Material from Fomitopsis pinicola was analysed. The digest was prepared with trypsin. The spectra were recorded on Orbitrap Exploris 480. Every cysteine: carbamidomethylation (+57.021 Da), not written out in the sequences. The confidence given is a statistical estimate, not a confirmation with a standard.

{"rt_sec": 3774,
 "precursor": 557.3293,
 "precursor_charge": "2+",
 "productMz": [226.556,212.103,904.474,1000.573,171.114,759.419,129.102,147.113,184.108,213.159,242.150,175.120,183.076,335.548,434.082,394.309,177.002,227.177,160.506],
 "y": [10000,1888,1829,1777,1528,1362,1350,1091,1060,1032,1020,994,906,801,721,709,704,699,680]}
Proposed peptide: IGAIDIDVVAK (prob. 0.99)
Explained intensity: 27%
Peaks accounted for:
| m/z | ion |
|---|---|
| 147.113 | y_1 |
| 759.419 | y_7 |
| 1000.573 | y_10 |
| 171.114 | b_2 |
| 242.150 | b_3 |
| 129.102 | y_1-18 |